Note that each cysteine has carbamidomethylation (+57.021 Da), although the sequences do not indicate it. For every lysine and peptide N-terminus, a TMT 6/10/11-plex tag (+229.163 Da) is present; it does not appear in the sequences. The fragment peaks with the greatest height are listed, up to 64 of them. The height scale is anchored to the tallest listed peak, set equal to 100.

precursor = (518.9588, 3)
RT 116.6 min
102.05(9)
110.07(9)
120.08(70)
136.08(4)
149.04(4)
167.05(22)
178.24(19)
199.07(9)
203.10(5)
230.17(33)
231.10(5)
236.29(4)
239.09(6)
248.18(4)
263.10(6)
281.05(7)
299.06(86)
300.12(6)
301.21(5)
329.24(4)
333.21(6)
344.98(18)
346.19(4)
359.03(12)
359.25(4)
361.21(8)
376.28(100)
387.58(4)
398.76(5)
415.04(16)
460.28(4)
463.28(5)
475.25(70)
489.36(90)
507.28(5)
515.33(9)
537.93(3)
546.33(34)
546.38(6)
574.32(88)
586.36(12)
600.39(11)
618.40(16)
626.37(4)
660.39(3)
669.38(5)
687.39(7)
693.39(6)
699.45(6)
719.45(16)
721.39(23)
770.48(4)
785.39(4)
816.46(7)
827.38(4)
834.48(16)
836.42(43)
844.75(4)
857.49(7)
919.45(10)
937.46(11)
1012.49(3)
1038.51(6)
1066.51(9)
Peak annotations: 376.28: y1, 489.36: y2, 618.40: y3, 719.45: y4, 834.48: y5, 361.21: b1, 475.25: b2, 574.32: b3, 721.39: b4, 836.42: b5, 937.46: b6, 1066.51: b7, 359.25: y1-17, 600.39: y3-18, 816.46: y5-18, 919.45: b6-18, 333.21: a1, 546.33: a3, 693.39: a4, 1038.51: a7, 203.10: internal-TE-28, 231.10: internal-TE, 263.10: internal-FD, 102.05: immonium E, 120.08: immonium F, 230.17: intact tag
Suggested sequence: MNVFDTELK (prob. 0.99)
Molecular formula: C64[13C]8H117N13[15N]2O20S | Monoisotopic mass: 1553.8529 Da | Precursor mass error: +1.1 ppm | Intensity explained: 67% | Order not shown by the fragments: none

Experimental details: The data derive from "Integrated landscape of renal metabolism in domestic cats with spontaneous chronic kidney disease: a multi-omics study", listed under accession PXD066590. Sample species: Felis catus. Conditions of this sample: material: kidney medulla. Digested with trypsin. Analysis was carried out on Orbitrap Fusion Lumos.